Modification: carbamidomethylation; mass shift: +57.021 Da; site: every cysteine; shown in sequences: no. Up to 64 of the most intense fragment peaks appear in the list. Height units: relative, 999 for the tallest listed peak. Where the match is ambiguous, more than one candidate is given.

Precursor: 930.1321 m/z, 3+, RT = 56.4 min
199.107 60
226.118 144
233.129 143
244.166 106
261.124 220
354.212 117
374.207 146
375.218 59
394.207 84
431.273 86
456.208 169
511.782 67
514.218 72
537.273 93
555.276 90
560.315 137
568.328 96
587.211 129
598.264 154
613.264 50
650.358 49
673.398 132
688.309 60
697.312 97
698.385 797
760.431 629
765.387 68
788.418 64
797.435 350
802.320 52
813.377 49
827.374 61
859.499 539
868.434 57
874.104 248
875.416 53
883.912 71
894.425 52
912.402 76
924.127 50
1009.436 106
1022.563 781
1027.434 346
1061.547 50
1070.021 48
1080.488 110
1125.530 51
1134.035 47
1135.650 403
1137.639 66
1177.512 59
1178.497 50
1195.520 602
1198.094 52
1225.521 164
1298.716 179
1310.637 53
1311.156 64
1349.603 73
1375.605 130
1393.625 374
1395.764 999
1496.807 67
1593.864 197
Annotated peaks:
y11 1395.764
y11^2+ 698.385
y8 1022.563
y6 760.431
b11 1195.520
y7 859.499
y9 1135.650
b13 1393.625
y13^2+ 797.435
y22^3+ 874.104
internal PY 261.124
y13 1593.864
y10 1298.716
b11^2+ 598.264
internal PYL 374.207
internal PQ 226.118
internal PY-28 233.129
y4 560.315
y5 673.398
b13-18 1375.605
internal PQK 354.212
b10 1080.488
b13^2+ 697.312
y9^2+ 568.328
internal PYLY 537.273
y3 431.273
b4 394.207
b16^2+ 883.912
b7 765.387
y8^2+ 511.782
y12 1496.807
b15^2+ 827.374
internal PT 199.107
b13-18^2+ 688.309
b11-18 1177.512
y22^2+ 1310.637
b8 894.425
y20^2+ 1198.094
y19-17^2+ 1125.530
precursor-18^3+ 924.127
b11-17 1178.497
b6 650.358
y18^2+ 1070.021
y19^2+ 1134.035
Assignment: PAPQKQDEDADPTPYLYVSLEQKR (confidence 99%)
Mods: none
Formula: C123H190N32O42
Calculated monoisotopic mass: 2787.3715 Da
Mass error: +1.1 ppm

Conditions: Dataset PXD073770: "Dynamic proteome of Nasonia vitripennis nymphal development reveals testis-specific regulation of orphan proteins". Sample: Nasonia vitripennis. Proteins were cut into peptides with trypsin. Which instrument? Q Exactive HF.